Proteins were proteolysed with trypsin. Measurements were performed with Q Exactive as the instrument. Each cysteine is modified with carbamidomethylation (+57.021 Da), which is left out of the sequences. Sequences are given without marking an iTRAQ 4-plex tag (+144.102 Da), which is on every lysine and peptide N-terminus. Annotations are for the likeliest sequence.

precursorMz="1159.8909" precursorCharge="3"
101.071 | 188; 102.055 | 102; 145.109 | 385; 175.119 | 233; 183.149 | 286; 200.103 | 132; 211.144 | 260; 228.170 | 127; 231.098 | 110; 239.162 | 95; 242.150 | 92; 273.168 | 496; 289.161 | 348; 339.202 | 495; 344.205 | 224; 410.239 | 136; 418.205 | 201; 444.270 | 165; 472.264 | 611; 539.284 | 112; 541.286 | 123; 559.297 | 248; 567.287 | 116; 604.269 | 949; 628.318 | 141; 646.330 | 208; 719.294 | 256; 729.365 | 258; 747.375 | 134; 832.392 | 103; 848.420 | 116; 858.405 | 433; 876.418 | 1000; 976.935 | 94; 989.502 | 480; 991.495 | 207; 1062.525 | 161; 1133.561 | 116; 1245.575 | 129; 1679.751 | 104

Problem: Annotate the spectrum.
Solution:
175.119 → y1
289.161 → y2
418.205 → y3
604.269 → y5
719.294 → y6
991.495 → y7
1062.525 → y8
1133.561 → y9
567.287 → y9 2+
273.168 → b1
344.205 → b2
472.264 → b3
559.297 → b4
646.330 → b5
747.375 → b6
876.418 → b7
989.502 → b8
1245.575 → y10-NH3
541.286 → b4-H2O
628.318 → b5-H2O
729.365 → b6-H2O
858.405 → b7-H2O
444.270 → a3
848.420 → a7
183.149 → int(IP-CO)
200.103 → int(AQ)
211.144 → int(IP)
231.098 → int(TE)
242.150 → int(LQ)
339.202 → int(PLQ)
410.239 → int(PLQA)
539.284 → int(PLQAE)
101.071 → imm. Q
102.055 → imm. E
145.109 → tag ion

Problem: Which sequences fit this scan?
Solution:
- QAQSSTEIPLQAESGQGTEEEAAKDGEENR	high